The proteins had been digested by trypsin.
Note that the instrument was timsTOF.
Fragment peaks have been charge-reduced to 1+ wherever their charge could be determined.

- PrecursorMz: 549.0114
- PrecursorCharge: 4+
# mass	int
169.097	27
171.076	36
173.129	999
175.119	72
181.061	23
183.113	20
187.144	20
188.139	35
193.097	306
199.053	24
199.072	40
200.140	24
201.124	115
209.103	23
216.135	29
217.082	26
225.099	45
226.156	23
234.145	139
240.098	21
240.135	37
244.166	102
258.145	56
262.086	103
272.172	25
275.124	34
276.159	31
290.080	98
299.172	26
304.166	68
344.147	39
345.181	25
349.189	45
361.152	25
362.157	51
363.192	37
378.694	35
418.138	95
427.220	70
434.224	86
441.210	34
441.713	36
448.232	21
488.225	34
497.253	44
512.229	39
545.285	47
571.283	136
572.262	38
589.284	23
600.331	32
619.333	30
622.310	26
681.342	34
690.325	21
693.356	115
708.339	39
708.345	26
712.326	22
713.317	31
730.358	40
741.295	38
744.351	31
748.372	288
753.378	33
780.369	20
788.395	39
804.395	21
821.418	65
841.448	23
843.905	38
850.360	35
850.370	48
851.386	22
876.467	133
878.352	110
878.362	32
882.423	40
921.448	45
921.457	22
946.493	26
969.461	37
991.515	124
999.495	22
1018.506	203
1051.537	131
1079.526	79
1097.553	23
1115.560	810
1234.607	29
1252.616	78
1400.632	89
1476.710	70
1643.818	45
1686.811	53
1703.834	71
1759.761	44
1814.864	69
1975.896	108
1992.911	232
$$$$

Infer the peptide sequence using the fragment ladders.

The precursor is at m/z 549.0114, its charge is 4+, and its neutral mass is 2192.016 Da.

With water plus a proton (19.018) as the starting point, the y ladder from the C-terminus reads:
y2 234.145: +215.127 = a gap that could be K + S
y3 363.192: +129.047 = E
y4 434.224: +71.032 = A
y5 571.283: +137.059 = H
y6 708.345: +137.062 = H
y ion 921.457: +213.112 = a gap that could be G + R, or N + V
y ion 1018.506: +97.049 = P
y ion 1115.560: +97.054 = P
y ion 1252.616: +137.056 = H
y ion 1476.710: +224.094 = a gap that could be H + S
y ion 1703.834: +227.124 = a gap that could be A + R, or L/I + N, or Q + V
y ion 1992.911: +289.077 = a gap that could be C(+57.02) + E
Step from the last y ion to MH+: 200.11 = a gap that could be L/I + S, or T + V

b series, read from the N-terminus, starting from a proton (1.007):
b2 201.124: +200.117 = a gap that could be L/I + S, or T + V
b3 361.152: +160.028 = C(+57.02)

The complement of y 1703.834 lies 129.05 from b 361.152: E

That gives (200.117 Da)C(cam)E(227.124 Da)(224.094 Da)HPP(213.112 Da)HHAE(215.127 Da); these steps do not settle the rest.

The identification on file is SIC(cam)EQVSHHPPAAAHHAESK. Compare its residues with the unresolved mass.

SI weighs 200.116, for the gap of 200.117.
QV weighs 227.127, for the gap of 227.124.
SH weighs 224.091, for the gap of 224.094.
AAA weighs 213.111, for the gap of 213.112.
SK weighs 215.127, for the gap of 215.127.
Total: 2192.018 Da calculated, 2192.016 Da from the precursor.

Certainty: 99%
Fragment assignments: PA internal = 169.097, a2 = 173.129, b2-H2O = 183.113, ES-H2O internal = 199.072, b2 = 201.124, y4-NH3^2 = 209.103, y2-H2O = 216.135, ES internal = 217.082, SH internal = 225.099, y2 = 234.145, PAA internal = 240.135, C(cam)E-CO internal = 262.086, HH internal = 275.124, C(cam)E internal = 290.080, SHH-H2O internal = 344.147, y3-H2O = 345.181, b3 = 361.152, SHH internal = 362.157, y3 = 363.192, C(cam)EQ internal = 418.138, y4 = 434.224, PAAAH internal = 448.232, PPAAAH internal = 545.285, y5 = 571.283, y6-H2O = 690.325, y6 = 708.345, y15^2 = 788.395, y16-NH3^2 = 843.905, y9 = 921.457, y10 = 1018.506, y11-H2O = 1097.553, y11 = 1115.560, y12-H2O = 1234.607, y12 = 1252.616, y14 = 1476.710, y16-NH3 = 1686.811, y16 = 1703.834, y17-H2O = 1814.864, y18-NH3 = 1975.896, y18 = 1992.911